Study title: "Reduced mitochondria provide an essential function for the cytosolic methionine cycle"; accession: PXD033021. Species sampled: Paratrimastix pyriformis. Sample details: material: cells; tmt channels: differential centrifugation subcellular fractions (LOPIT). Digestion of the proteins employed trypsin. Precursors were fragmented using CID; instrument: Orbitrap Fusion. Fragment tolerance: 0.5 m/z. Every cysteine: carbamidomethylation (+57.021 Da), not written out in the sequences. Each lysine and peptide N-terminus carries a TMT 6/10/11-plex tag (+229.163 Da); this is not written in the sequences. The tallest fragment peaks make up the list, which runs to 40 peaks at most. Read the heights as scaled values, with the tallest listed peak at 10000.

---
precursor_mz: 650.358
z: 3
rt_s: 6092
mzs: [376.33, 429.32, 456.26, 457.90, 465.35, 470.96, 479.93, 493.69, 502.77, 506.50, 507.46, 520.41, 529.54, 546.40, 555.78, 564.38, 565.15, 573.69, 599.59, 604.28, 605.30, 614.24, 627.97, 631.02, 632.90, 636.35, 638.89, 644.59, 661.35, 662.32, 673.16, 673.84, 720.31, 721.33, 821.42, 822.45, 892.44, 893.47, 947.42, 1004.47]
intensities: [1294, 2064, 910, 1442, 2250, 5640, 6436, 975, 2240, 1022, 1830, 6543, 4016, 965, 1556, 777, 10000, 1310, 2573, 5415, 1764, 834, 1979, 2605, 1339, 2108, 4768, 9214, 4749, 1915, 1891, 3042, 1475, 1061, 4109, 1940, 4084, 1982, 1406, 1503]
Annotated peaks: y1 376.33; b5++ 429.32; b6-H2O++ 470.96; b6++ 479.93; b7-H2O++ 520.41; b7++ 529.54; b8-H2O++ 555.78; b8++ 565.15; y3 604.28; y3 isotope 605.30; y4 661.35; y4 isotope 662.32; b10++ 673.84; b4 720.31; y5 821.42; y5 isotope 822.45; y6 892.44; y6 isotope 893.47
Possible peptides:
- FLMVHTVACGPMK, 0.99
Modifications: only the fixed ones; Theoretical neutral mass: 1948.0502 Da; Matched intensity: 60%; Bond coverage: 8 of 12; Source protein: Plant auxin-responsive GH3 (PAPYR_1799, A0ABQ8UTE5); Observed mass: 1948.052 Da